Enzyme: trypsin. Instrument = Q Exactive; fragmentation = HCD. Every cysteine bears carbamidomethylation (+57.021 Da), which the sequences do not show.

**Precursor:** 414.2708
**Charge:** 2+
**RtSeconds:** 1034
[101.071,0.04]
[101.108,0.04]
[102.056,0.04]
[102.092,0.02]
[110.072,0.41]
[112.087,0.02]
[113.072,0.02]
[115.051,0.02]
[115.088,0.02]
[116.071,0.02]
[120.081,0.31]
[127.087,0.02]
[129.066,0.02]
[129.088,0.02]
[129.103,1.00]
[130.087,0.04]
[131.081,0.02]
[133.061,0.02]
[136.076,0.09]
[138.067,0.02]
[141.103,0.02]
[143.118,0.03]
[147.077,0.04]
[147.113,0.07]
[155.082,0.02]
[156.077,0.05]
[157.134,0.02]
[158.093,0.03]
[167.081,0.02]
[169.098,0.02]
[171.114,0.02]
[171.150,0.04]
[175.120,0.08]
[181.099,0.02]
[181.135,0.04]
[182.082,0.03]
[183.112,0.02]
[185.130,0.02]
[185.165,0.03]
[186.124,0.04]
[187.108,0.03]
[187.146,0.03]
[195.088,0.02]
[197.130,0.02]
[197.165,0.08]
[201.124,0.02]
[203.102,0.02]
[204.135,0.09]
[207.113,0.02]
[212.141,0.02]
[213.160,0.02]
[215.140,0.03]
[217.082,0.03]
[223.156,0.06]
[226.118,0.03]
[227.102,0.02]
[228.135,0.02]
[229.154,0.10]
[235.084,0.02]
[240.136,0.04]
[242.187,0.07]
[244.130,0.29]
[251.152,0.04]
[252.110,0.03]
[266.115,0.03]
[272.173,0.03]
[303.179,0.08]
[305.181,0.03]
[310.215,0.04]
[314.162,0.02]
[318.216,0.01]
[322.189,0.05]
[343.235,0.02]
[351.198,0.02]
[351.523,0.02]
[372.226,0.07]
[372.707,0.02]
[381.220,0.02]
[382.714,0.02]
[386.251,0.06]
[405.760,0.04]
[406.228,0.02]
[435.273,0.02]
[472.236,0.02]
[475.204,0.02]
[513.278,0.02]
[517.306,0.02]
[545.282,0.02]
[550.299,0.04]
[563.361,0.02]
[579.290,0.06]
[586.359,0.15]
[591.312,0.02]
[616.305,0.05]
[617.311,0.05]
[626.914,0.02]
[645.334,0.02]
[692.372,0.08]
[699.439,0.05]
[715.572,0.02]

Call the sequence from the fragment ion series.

Since the precursor at m/z 414.2708 has charge 2+, its neutral mass is 826.527 Da.

y series from the C-terminal end, starting value H2O + H+ (19.018):
y1 147.077: +128.059 = Q
y2 244.130: +97.053 = P
y3 372.226: +128.096 = K
y5 586.359: +214.133 = tentatively L/I + T, order unknown
y6 699.439: +113.080 = L/I
From the last y ion up to MH+: 128.10 = K

The b ladder begins at 1.007 (a proton) and is read from the N-terminus:
b2 242.187: +241.180 = tentatively K + L/I, order unknown
b3 343.235: +101.048 = T

Across the two ladders, b 343.235 to the complement of y 372.226: 113.08 = L/I

Result: KITIKPQ, 826.528 Da (calculated). Note that the steps do not separate L from I.

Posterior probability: 0.98
Peak labels: 244.130 is y2; 586.359 is y5; 242.187 is b2; 372.226 is y3; 699.439 is y6; 147.077 is y1; 101.071 is immonium Q; 101.108 is a1; 405.760 is precursor-NH3++; 226.118 is y2-H2O; 129.066 is y1-H2O; 227.102 is y2-NH3; 343.235 is b3